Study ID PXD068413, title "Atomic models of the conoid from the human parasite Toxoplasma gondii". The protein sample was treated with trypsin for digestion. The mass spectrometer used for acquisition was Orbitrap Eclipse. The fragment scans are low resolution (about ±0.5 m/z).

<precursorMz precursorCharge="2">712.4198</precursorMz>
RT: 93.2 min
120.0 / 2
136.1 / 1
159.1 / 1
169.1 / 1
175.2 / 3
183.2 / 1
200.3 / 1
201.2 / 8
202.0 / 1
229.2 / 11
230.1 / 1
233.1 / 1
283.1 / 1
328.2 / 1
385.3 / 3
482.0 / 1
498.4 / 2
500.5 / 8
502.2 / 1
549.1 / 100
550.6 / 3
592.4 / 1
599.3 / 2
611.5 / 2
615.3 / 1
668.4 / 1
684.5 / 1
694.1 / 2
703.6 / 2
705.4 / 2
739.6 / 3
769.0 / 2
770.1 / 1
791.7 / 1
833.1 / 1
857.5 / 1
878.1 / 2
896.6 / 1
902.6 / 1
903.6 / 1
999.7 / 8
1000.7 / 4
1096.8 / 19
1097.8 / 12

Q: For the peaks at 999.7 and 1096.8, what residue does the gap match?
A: The peaks are 97.1 apart, matching proline (P) with residue mass 97.1.

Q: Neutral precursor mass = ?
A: Using (m/z − 1.00728) × 2, the mass is 1422.825 Da.

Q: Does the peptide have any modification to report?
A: No modifications to list.

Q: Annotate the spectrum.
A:
y1+ 175.2
a2+ 201.2
b2+ 229.2
y3+ 385.3
y8++ 500.5
y9++ 549.1
y5+ 611.5
y6+ 739.6
y8+ 999.7
y8+ isotope 1000.7
y9+ 1096.8
y9+ isotope 1097.8

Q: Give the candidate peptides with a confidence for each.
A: DIVPPYQLLPLR 99%